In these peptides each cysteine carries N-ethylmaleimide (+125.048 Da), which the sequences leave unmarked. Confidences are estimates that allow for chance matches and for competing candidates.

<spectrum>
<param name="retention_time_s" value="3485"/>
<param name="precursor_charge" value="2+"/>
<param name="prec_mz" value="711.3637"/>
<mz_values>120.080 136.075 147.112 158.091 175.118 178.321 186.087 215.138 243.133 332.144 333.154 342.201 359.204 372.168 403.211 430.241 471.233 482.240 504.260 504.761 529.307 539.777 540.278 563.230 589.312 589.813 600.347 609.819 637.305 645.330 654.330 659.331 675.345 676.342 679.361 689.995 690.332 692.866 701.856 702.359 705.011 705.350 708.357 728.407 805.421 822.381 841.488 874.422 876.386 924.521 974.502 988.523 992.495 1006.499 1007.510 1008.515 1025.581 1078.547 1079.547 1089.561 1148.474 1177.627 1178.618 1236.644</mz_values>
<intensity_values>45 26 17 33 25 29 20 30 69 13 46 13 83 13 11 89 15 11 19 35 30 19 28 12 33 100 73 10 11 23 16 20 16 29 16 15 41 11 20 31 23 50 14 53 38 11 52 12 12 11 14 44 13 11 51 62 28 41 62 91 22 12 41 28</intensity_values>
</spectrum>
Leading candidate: NAFTM[Oxidation]LQAVAPSR
P(correct): 99%
Mods: oxidation on M5
Residues the ladder does not order: P11-S12
Annotated peaks:
1089.561 → y(10)
430.241 → y(4)
359.204 → y(3)
600.347 → y(6)
728.407 → y(7)
841.488 → y(8)
333.154 → b(3)
120.080 → imm(F)
988.523 → y(9)
158.091 → a(2)
702.359 → prec-H2O²⁺
529.307 → y(5)
1236.644 → y(11)
175.118 → y(1)
645.330 → y(12)-H2O²⁺
186.087 → b(2)
654.330 → y(12)²⁺
679.361 → prec-CH4SO²⁺
992.495 → b(9)
563.230 → b(5)-H2O
876.386 → b(8)-NH3
924.521 → y(9)-CH4SO
822.381 → b(7)
609.819 → y(11)-H2O²⁺

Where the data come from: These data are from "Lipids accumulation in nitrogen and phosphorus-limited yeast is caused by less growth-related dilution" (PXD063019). The study covers Yarrowia lipolytica and Rhodotorula toruloides. Sample details: strain: IFO0880; material: cells; method: label-free data-dependent acquisition, Orbitrap Fusion Lumos. Digestion: trypsin. Fragmented by HCD.